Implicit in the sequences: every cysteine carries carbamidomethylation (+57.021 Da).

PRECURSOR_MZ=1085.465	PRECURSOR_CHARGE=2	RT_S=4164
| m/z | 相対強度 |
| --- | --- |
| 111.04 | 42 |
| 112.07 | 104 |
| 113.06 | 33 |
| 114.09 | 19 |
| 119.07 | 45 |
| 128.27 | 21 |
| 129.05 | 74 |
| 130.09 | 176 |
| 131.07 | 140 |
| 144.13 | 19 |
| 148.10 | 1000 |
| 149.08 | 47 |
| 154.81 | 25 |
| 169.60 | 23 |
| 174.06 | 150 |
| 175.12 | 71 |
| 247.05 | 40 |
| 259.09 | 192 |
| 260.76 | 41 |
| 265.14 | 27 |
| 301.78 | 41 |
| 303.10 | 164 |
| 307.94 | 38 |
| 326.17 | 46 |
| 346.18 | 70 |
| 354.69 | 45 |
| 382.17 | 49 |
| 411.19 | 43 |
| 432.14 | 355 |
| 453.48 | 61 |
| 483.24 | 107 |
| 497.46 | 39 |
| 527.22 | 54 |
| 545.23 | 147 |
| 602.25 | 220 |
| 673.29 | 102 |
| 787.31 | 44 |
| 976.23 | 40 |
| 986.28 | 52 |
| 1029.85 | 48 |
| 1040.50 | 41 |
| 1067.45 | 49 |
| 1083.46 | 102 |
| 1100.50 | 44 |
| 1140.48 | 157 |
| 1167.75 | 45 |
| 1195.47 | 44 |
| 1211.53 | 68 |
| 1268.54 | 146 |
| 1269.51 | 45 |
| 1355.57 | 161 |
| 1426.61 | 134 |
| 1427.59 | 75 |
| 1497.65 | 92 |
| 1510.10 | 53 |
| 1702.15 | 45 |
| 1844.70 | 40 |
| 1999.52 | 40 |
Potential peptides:
1) (ac)-MEELGAAASGAGGGGGGGEEHGGGR: 99%
Modified residues: acetylation on the N-terminus
Molecular formula: C84H132N30O36S
Share of listed intensity explained: 46%
Backbone bonds with an ion: 15 of 24
Precursor neutral mass: 2168.915 Da
Peak assignments:
m/z 174.06: b1
m/z 175.12: y1
m/z 259.09: internal EE
m/z 303.10: b2
m/z 346.18: y4
m/z 432.14: b3
m/z 483.24: y5
m/z 527.22: b4-H2O
m/z 545.23: b4
m/z 602.25: b5
m/z 673.29: b6
m/z 1083.46: y13
m/z 1140.48: y14
m/z 1211.53: y15
m/z 1268.54: y16
m/z 1355.57: y17
m/z 1426.61: y18
m/z 1497.65: y19

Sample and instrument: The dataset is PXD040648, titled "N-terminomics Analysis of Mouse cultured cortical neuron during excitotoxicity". The sample was taken from Mus musculus. Sample details: strain: C57BL/6; material: primary cortical neurons (embryonic, 7 days in vitro); medium: neurobasal medium with B27; extract: N-terminal peptide enrichment (TAILS); fraction: fraction 1. Proteolytic enzyme: trypsin. These are HCD spectra acquired on LTQ Orbitrap.